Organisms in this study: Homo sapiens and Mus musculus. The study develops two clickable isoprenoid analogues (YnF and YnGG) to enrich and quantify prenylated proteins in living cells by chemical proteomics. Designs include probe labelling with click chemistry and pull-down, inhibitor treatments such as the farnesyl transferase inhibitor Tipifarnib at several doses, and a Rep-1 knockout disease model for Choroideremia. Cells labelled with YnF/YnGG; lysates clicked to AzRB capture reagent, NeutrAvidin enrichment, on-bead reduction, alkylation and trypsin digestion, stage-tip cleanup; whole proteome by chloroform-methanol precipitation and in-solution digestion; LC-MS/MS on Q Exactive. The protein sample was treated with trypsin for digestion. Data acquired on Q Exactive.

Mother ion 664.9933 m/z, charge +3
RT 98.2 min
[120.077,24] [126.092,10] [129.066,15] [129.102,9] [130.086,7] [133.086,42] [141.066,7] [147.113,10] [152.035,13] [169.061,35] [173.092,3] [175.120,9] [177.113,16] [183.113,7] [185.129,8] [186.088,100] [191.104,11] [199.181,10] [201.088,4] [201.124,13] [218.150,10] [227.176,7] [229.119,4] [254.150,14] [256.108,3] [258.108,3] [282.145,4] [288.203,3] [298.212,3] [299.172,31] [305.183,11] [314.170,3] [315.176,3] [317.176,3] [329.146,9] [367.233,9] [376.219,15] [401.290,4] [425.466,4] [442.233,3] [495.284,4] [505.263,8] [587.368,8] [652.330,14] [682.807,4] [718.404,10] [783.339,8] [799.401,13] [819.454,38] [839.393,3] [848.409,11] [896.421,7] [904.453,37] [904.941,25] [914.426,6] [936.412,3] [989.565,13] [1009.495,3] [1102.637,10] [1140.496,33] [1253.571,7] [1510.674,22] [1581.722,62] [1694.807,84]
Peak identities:
129.102,y1-H2O
130.086,y1-NH3
147.113,y1
169.061,b2-NH3
173.092,int. AE-CO
185.129,int. LA
186.088,b2
199.181,int. LL-CO
201.088,int. AE
201.124,y2-NH3
218.150,y2
227.176,int. LL
258.108,int. EQ
282.145,b3-NH3
298.212,int. LLA
299.172,b3
305.183,y3
314.170,int. LAE
329.146,int. AEQ
376.219,y4
442.233,int. LAEQ
505.263,y5
652.330,y6
682.807,y12-NH3++
799.401,y7
839.393,y15-NH3++
904.453,y16++
936.412,y8
1140.496,y10
1510.674,y13
1581.722,y14
1694.807,y15
Proposed sequence: GQLLAEQLGFDFFEASAK with a sodium ion in place of a proton (+21.982 Da) (unlocalised)
Certainty: 0.90
Precursor neutral mass: 1991.958 Da